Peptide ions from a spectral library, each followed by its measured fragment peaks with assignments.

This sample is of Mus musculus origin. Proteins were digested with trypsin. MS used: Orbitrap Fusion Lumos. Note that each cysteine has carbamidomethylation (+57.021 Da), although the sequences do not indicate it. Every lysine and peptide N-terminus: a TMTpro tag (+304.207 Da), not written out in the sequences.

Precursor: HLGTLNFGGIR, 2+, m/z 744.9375
1333.747 100
1332.745 58
1047.599 33 = y10
1327.726 30
934.514 29 = y9
442.275 26 = b1
1316.724 23
414.280 20 = a1
175.120 15 = y1
1315.724 15
1259.699 12
1184.661 11 = b9-NH3
305.216 10 = tag ion
230.171 10
110.072 8 = Imm-H
646.339 8 = y6-NH3
555.356 8 = b2
776.440 7 = y7
348.214 7
470.783 6 = b6(2+)
1310.713 6
549.320 6 = y5
877.494 5 = y8
1289.721 5
402.248 5 = y4
158.093 5 = y1-NH3
1314.730 5
663.359 5 = y6
1362.750 5
385.223 4 = y4-NH3
940.560 4 = b6
1159.632 4
357.218 4
1273.717 4
248.195 4
399.762 4
612.383 3 = b3
713.432 3 = b4
1288.732 3
601.335 3 = b9(2+)
262.120 3 = int(NF)
932.506 3
1272.727 3
527.363 3 = a2
1030.573 3 = y10-NH3
1298.696 3
345.226 3 = y3
1361.751 3
1256.691 3
1045.544 3
826.509 3 = b5
629.312 3
572.831 3 = b8(2+)
251.151 3
557.305 3
1360.754 3
1241.684 3
347.210 2
143.118 2
671.395 2
785.439 2
287.156 2
1158.626 2
1167.625 2
Certainty: near certain, 99%

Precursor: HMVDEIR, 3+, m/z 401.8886
207.644 100
110.072 93 = Imm-H
442.275 91 = b1
104.053 77 = Imm-M
288.205 62 = y2
175.119 59 = y1
221.642 58 = b1(2+)
631.346 53 = y5
414.282 45 = a1
532.275 43 = y4
305.215 33 = tag ion
762.389 28 = y6
390.210 26
417.250 26 = y3
136.076 25
451.319 23
158.091 23 = y1-NH3
102.056 21 = Imm-E
443.272 20
325.691 19
632.357 19
459.330 18
107.818 18
147.077 17
171.833 17
620.544 16
206.586 16
158.375 15
152.597 14
Certainty: near certain, 99%

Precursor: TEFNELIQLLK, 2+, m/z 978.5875
451.322 100 = y1
925.463 89 = b5
1038.544 85 = b6
230.172 55
535.306 45 = b2
1151.628 34 = b7
406.266 32 = b1
1279.688 32 = b8
796.422 30 = b4
682.378 29 = b3
918.627 28 = y5
677.501 28 = y3
110.072 24
1010.548 22 = a6
805.550 22 = y4
564.406 21 = y2
1392.800 21
1986.454 17
305.217 17 = tag ion
836.955 17
102.055 16 = Imm-E
1657.241 16
500.279 15
120.082 15 = Imm-F
930.548 15
198.406 13
Certainty: near certain, 99%

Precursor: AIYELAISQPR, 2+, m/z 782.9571
1410.790 100
272.173 91 = y2
1409.798 71
110.072 67
175.120 51 = y1
230.172 42
305.215 37 = tag ion
120.081 31
323.227 30
451.323 28
255.147 28 = y2-NH3
1404.774 27
136.076 23 = Imm-Y
376.253 23 = b1
1077.576 17
1393.768 17
771.419 15
1190.660 15
895.534 12
1392.762 12
965.568 12 = b6
489.339 12 = b2
785.475 11
418.301 11
1336.744 10
348.260 10 = a1
115.088 9
159.093 9
388.290 8
112.088 8 = Imm-R-NH3
158.094 8 = y1-NH3
101.071 8 = Imm-Q
140.083 8
173.151 8
243.111 7
914.521 7
233.182 7
810.448 7
1408.817 7
717.406 6
116.071 6
654.366 6 = y6-NH3
406.262 6
477.241 6 = int(YELA)
314.145 6
406.200 6 = int(IYE)
452.332 6
487.260 6 = y4
1438.784 6
894.533 6 = b5
924.534 6
592.362 6
1261.698 6
765.454 5
1391.768 5
120.071 5
102.056 5 = Imm-E
739.411 5
434.262 5
767.433 5
248.196 5
104.053 5
1076.596 5
450.316 5
Certainty: near certain, 99%

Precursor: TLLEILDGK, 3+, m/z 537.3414
761.475 100 = b4
632.433 42 = b3
623.371 42 = y3
519.348 38 = b2
508.344 34 = y2
406.264 16 = b1
102.055 13 = Imm-E
874.560 12 = b5
736.456 11 = y4
733.482 10 = a4
451.322 8 = y1
230.170 8
300.064 6
299.064 5
305.215 5 = tag ion
501.337 4 = b2-H2O
604.444 4
199.181 4
605.351 4
760.475 4
416.038 3
491.353 3 = a2
243.136 3 = int(LE)
846.565 3 = a5
215.140 2 = int(LE-CO)
281.051 2
631.431 2
201.124 2 = int(LD-CO)
518.349 2
149.045 2
345.977 2
197.130 2
229.119 2 = int(LD)
718.450 2 = y4-H2O
378.271 2 = a1
622.368 2
167.056 2
606.367 1
507.342 1
388.295 1
360.029 1
194.649 1
233.180 1
183.114 1
Certainty: near certain, 99%

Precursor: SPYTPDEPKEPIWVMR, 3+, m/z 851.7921
801.448 100 = y6
392.248 91 = b1
175.120 63 = y1
230.171 62
305.216 58 = tag ion
451.322 34
753.414 32 = b4
730.432 32 = y9(2+)
323.226 32
900.988 29 = y12(2+)
1459.830 27 = y9
1199.622 26
646.415 25
261.125 25 = int(PY)
1081.569 23 = y15(2+)
110.072 23
652.367 22 = b3
794.939 22 = y10(2+)
1304.715 21
364.255 20 = a1
1094.525 19 = b7
890.509 19
1200.138 18
564.405 18
136.076 18 = Imm-Y
1588.920 17
1433.757 17
1432.808 17
624.370 17 = a3
730.918 16
233.131 16 = int(PY-CO)
965.491 16 = b6
1199.146 15
745.392 15
591.301 15 = y4
206.883 14
1546.809 14
1000.543 14
513.817 14
534.858 14
678.179 14
156.529 12
229.497 12
Certainty: very likely, 90%